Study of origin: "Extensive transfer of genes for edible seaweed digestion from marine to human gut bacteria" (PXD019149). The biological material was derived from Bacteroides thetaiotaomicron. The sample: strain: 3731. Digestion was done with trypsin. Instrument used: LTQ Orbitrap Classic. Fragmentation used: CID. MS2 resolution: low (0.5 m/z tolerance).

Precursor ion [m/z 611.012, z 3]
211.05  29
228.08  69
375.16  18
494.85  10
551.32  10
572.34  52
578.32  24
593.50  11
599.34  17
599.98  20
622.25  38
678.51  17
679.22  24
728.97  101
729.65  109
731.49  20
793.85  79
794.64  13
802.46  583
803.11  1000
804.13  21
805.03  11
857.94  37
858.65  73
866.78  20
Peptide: VQFTLPVGTELEKLEK (90%)
Modifications: none | Intensity explained: 37% | Backbone bonds with an ion: 4 of 15 | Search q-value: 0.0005 | From protein: Biopolymer transport protein (BatF92_33540, A0A0P0FK63) | Taxon: Bacteroides thetaiotaomicron | Neutral mass: 1830.014 Da
Fragment annotation: y_14++ 802.46, y_13++ 728.97, b_2 228.08, y_11++ 622.25, b_2-NH3 211.05, y_15+++ 578.32, y_15++ 866.78, b_3 375.16